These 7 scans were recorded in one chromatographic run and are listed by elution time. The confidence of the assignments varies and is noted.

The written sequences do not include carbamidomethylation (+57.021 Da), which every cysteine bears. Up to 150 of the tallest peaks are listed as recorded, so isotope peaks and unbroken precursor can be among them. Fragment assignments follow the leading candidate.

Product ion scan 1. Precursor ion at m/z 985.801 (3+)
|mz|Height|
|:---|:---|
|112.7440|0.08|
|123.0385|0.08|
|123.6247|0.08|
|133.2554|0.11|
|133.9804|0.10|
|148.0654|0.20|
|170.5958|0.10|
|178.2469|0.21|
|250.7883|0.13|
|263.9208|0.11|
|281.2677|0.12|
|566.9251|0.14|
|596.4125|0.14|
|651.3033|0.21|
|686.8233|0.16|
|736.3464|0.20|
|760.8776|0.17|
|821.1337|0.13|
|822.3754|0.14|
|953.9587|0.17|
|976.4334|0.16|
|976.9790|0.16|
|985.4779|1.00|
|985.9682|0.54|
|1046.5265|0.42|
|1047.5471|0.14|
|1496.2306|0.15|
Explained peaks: -
Possible identities: unassigned
Observed mass: 2954.381 Da

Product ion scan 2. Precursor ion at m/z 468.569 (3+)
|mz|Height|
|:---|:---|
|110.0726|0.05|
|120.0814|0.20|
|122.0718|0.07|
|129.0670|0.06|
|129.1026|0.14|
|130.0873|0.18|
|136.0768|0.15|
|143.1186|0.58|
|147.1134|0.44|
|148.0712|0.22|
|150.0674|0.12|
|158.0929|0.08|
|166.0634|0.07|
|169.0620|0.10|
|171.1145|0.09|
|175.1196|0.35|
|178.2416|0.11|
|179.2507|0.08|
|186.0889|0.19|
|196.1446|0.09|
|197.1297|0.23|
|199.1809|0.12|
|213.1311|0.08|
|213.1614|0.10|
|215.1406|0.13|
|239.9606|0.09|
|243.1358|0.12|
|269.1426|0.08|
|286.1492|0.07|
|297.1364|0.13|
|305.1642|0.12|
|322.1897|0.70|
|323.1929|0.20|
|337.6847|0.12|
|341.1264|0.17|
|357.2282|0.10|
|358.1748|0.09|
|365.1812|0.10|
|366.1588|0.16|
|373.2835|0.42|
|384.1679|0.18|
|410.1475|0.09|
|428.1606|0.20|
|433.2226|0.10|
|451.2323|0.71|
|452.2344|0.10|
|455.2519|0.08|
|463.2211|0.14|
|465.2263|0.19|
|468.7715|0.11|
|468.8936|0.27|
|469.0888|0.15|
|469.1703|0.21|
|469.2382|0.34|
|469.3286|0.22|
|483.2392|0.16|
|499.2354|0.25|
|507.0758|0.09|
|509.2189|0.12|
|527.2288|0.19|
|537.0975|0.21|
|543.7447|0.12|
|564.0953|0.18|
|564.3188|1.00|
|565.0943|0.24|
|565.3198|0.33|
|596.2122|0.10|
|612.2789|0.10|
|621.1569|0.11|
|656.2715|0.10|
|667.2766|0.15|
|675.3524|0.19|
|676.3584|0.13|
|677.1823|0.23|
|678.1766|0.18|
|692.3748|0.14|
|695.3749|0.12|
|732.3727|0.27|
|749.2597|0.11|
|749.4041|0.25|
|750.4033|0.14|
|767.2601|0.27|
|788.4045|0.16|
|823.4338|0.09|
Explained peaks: -
Possible identities: no reliable match
Observed mass: 1402.685 Da

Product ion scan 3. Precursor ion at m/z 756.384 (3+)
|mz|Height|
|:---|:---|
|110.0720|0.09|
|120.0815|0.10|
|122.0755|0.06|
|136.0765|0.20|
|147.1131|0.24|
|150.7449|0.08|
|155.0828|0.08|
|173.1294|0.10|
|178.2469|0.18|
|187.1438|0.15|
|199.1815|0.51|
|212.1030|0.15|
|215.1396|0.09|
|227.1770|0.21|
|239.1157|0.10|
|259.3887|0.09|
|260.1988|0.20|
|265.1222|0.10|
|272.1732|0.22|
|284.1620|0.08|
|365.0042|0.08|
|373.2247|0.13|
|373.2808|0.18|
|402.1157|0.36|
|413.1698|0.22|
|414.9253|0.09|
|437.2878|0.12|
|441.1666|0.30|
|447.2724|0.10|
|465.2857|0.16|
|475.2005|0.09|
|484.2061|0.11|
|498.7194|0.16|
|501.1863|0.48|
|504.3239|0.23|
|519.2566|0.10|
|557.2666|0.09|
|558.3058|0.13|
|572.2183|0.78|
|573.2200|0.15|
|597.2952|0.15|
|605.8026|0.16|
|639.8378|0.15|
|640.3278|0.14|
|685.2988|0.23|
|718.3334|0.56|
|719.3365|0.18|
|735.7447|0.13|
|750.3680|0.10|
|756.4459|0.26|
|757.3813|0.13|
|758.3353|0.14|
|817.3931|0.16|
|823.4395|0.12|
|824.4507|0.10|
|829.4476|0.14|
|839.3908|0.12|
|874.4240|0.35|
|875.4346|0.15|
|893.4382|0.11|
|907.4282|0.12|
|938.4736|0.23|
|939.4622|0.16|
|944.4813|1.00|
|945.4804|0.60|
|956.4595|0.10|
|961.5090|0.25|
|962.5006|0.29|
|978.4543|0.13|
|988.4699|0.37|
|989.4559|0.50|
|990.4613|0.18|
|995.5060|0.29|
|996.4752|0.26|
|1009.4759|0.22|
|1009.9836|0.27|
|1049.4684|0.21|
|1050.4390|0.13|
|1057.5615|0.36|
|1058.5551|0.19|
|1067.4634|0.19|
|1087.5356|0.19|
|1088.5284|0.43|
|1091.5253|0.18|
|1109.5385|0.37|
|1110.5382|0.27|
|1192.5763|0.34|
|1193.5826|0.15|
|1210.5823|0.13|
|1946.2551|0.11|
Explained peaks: -
Possible identities: no reliable match
Observed mass: 2266.130 Da

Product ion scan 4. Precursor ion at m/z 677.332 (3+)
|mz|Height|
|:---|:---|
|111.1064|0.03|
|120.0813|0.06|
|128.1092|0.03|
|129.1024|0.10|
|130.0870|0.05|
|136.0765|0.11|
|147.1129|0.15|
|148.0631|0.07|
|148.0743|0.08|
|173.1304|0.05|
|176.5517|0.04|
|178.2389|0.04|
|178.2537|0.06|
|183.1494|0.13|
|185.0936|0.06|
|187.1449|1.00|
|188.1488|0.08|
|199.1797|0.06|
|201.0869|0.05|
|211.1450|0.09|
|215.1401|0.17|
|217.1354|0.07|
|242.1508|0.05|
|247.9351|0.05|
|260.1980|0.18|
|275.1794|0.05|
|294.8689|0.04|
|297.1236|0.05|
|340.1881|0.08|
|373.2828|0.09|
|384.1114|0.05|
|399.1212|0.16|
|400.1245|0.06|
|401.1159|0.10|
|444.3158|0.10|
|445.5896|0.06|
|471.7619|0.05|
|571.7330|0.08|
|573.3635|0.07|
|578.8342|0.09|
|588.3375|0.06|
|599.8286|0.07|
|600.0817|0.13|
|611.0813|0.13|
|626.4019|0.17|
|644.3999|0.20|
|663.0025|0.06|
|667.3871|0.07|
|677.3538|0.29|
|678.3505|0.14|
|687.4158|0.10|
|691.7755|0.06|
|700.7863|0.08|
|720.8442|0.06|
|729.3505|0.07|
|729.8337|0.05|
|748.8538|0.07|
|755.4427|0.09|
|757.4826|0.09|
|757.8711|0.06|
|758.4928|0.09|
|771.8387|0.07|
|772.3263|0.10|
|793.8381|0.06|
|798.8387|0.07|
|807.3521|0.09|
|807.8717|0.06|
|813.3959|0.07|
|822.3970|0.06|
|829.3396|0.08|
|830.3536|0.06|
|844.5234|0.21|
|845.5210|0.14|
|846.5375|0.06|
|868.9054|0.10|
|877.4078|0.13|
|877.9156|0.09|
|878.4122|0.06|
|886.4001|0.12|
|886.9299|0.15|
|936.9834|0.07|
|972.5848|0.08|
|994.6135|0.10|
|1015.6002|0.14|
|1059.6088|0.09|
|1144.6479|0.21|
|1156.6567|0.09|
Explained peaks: -
Possible identities: unassigned
Observed mass: 2028.974 Da

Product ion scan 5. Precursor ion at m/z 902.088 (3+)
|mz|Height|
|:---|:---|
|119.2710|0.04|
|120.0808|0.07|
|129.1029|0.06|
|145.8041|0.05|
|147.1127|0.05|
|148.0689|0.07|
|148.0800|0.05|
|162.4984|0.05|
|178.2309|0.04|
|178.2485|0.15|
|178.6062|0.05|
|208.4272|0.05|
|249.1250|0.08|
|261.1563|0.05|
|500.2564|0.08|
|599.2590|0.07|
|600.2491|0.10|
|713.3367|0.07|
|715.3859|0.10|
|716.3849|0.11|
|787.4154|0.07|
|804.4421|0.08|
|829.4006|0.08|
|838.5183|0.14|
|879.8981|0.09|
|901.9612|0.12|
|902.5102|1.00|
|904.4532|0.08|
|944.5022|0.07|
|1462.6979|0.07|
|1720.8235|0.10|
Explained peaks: -
Possible identities: unidentified
Observed mass: 2703.242 Da

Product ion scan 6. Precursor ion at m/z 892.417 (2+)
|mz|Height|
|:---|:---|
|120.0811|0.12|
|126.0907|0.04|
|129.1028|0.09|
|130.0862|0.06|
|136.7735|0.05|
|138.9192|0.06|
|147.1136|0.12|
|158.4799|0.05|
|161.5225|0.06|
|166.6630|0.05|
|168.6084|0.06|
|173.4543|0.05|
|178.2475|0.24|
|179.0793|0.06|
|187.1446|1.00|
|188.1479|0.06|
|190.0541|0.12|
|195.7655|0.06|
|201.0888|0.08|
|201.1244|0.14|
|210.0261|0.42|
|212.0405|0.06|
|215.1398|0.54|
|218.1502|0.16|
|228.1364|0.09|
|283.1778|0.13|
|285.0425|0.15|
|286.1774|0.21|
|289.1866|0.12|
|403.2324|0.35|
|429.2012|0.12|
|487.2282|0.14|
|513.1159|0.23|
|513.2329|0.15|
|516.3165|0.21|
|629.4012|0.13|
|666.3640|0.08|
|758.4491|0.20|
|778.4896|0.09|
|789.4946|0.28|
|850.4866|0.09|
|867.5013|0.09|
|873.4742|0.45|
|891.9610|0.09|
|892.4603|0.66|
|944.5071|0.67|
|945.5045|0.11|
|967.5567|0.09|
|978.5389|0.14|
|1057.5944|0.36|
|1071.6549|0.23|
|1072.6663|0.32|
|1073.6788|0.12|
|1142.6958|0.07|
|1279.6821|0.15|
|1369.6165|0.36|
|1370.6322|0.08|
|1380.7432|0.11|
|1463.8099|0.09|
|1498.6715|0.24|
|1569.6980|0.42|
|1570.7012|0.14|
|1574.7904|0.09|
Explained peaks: -
Possible identities: no reliable match
Observed mass: 1782.819 Da

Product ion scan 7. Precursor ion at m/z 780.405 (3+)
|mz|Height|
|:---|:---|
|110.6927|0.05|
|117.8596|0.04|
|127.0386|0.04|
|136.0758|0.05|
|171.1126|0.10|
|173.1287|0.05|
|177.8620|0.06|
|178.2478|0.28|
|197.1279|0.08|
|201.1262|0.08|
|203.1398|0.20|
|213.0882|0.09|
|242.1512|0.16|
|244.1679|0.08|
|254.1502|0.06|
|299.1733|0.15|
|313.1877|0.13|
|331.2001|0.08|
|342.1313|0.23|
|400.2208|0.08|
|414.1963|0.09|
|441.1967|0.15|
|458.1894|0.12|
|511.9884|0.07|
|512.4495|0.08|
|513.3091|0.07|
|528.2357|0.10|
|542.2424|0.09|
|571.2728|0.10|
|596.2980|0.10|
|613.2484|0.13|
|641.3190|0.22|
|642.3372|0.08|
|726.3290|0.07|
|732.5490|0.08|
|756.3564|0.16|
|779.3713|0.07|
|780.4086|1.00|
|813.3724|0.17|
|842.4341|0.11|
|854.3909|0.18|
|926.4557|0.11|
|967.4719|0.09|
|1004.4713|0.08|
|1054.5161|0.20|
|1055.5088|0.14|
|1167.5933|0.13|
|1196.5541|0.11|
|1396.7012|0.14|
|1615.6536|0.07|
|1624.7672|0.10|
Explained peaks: -
Possible identities: unassigned
Observed mass: 2338.193 Da

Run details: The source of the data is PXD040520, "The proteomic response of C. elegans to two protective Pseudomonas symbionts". Origin (species): Caenorhabditis elegans. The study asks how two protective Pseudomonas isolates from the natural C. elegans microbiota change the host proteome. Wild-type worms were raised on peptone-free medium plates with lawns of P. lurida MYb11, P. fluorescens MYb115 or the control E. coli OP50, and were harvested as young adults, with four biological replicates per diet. Conditions of this sample: material: whole body; genotype: wild type; treatment: Pseudomonas lurida MYb11; time: 12 h post L4 (young adult); medium: peptone-free medium plates. The proteins were cleaved with trypsin. The peptide ions were fragmented by HCD; the mass spectrometer was Orbitrap Fusion Lumos.